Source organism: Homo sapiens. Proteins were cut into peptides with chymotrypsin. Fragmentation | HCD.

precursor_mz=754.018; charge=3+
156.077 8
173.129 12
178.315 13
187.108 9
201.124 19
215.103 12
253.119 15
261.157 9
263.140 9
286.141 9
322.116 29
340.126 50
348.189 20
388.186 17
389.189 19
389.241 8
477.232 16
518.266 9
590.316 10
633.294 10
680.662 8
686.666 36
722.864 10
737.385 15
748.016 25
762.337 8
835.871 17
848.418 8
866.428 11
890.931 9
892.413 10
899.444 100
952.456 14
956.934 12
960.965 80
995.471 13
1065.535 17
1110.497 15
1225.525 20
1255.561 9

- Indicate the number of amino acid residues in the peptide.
  19 residues.

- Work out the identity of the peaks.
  {"y2 +NK": 261.157, "y3 +S": 348.189, "y4 +E": 477.232, "y5 +I": 590.316, "y6 +F": 737.385, "y7 +E": 866.428, "y8 +E": 995.471, "y9 +D": 1110.497, "y10 +D": 1225.525, "y16²⁺": 960.965, "y17³⁺ +H": 686.666, "b3 +SDH": 340.126, "b9²⁺": 518.266, "b11²⁺ +DD": 633.294, "b13²⁺ +EE": 762.337, "b14²⁺ +F": 835.871, "b15²⁺ +I": 892.413, "b16²⁺ +E": 956.934, "y7-H2O": 848.418, "y16-NH3²⁺": 952.456, "b3-H2O": 322.116, "prec-H2O³⁺": 748.016}

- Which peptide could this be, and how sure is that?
  SDHPEKVNKDDEEFIESNK, probability 99%